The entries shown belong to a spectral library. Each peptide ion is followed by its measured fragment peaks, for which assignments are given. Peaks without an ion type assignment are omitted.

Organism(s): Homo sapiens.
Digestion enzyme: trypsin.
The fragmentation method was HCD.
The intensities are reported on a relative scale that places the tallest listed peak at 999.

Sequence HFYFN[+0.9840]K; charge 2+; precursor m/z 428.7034
110.072=999 H immonium,
120.081=259 F immonium,
129.102=354 y1-H2O,
130.086=352 y1-NH3,
136.076=117 Y immonium,
147.113=303 y1,
244.129=64 y2-H2O,
245.113=40 y2-NH3,
257.140=549 a2,
262.140=319 y2,
263.103=22 internal-FN[+0.9840],
283.144=313 internal-FY-CO,
285.135=742 b2,
311.139=196 internal-FY,
391.197=32 y3-H2O,
409.208=275 y3,
419.699=28 prec-H2O^2,
426.166=62 internal-YFN[+0.9840],
448.198=248 b3,
458.206=16 internal-FYF,
567.272=55 a4,
572.272=213 y4,
595.267=86 b4,
692.282=31 b5-H2O,
710.294=144 b5,
719.341=282 y5
Match probability: 0.99

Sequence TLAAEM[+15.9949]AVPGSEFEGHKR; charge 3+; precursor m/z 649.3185
110.071=63 H immonium,
115.087=70 internal-AA-CO,
120.081=68 F immonium,
143.082=56 internal-AA,
155.082=53 internal-PG,
175.119=168 y1,
187.144=670 a2,
197.129=57 b2-H2O,
215.139=344 b2,
219.080=89 internal-M[+15.9949]A,
277.086=57 internal-EM[+15.9949],
286.176=145 b3,
318.148=79 internal-M[+15.9949]AV,
330.112=107 internal-AEM[+15.9949]-H2O,
348.122=193 internal-AEM[+15.9949],
419.160=133 internal-AAEM[+15.9949],
497.297=79 y4,
563.278=62 y10-H2O^2,
572.281=481 y10^2,
626.340=75 y5,
773.408=109 y6,
1046.507=82 y9,
1143.554=999 y10,
1242.629=59 y11
Match probability: 0.99

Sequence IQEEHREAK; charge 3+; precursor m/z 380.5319
110.072=128 H immonium,
129.102=294 y1-H2O,
130.086=91 y1-NH3,
147.113=114 y1,
218.150=170 y2,
225.123=34 b2-NH3,
320.679=147 y5^2,
385.203=25 y6^2,
440.712=227 y7-H2O^2,
441.208=166 y7-NH3^2,
449.722=307 y7^2,
488.722=29 b8-NH3^2,
503.294=39 y4,
504.746=493 y8-H2O^2,
505.241=999 y8-NH3^2,
513.752=424 y8^2,
640.349=115 y5,
769.392=38 y6
Match probability: 0.99